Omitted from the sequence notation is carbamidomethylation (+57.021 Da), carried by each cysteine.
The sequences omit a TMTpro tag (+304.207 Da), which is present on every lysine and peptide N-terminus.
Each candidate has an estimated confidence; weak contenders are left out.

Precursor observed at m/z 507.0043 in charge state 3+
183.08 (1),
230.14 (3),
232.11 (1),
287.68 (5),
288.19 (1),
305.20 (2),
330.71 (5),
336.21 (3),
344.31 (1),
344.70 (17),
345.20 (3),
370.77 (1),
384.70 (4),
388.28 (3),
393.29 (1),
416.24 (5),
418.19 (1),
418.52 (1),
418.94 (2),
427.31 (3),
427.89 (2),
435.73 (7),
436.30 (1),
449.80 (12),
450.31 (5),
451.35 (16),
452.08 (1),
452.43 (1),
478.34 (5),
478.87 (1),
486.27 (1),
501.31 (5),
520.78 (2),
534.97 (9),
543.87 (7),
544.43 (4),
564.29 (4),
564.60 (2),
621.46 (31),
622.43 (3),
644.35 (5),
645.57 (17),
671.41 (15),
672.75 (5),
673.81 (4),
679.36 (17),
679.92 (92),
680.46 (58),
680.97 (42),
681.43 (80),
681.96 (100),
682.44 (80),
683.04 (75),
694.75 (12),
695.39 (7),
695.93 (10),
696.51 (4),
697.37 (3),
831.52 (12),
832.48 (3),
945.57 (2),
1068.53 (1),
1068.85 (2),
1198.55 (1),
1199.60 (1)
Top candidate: IRNPIGIK
Conf.: very likely
Could also be: none
Chemical formula: C57[13C]14H125N15[15N]4O16
Theoretical neutral mass: 1517.9903 Da
Precursor error: +0.5 ppm
Matched intensity: 17%
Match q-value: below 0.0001
Measured neutral mass: 1517.991 Da
Stretches of unproven order: I1-R2, P4-I5
Assigned peaks: 287.68 [b2^2], 344.70 [b3^2], 416.24 [y5^2], 449.80 [b5^2], 451.35 [y1], 478.34 [b6^2], 501.31 [p-H2O^3], 534.97 [b7^2], 564.29 [y2], 621.46 [y3], 622.43 [y3 iso1], 671.41 [b3-NH3], 831.52 [y5], 832.48 [y5 iso1], 945.57 [y6]

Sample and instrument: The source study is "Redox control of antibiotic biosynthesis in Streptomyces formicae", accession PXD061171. Sample source (organism): Streptomyces formicae. Experimental condition: material: whole-cell biomass; medium: SFM agar; time: 5 days growth. The sample was digested using trypsin. Instrument used: Orbitrap Eclipse. Fragmentation used: CID. Fragments were measured at unit resolution, so match them within 0.5 m/z.